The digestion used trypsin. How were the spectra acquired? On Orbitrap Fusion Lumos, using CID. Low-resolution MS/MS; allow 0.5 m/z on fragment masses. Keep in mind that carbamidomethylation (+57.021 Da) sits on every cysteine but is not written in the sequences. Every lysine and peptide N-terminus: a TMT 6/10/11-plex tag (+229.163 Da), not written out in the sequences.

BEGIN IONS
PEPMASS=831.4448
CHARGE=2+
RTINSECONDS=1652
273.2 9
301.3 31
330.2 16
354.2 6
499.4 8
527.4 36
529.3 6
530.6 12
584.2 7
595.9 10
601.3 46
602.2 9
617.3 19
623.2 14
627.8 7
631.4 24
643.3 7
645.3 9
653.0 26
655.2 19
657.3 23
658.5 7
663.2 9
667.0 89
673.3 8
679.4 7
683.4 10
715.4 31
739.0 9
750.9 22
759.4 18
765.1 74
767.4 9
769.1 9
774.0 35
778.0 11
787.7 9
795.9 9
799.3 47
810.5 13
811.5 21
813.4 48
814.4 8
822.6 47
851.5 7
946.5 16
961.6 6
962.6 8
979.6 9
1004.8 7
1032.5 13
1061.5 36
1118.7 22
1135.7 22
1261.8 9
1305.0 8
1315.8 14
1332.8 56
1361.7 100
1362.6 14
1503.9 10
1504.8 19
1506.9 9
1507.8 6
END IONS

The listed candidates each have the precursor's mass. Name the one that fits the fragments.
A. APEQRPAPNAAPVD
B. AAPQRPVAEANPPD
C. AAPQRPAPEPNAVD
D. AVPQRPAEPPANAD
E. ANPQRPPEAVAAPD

A = APEQRPAPNAAPVD.

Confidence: confident, 99%
Fragment assignments: y3 330.2, y7 683.4, y9 851.5, y11 1135.7, y13 1361.7, b1 301.3, b3 527.4, b5 811.5, b7 979.6, b9 2+ 595.9, b10 1261.8, b10 2+ 631.4, b11 1332.8, b11 2+ 667.0, b12 2+ 715.4, b13 2+ 765.1, y11-NH3 1118.7, b7-H2O 961.6, b7-NH3 962.6, b11-NH3 1315.8, a1 273.2, a3 499.4, prec-H2O 2+ 822.6, y13 13C 1362.6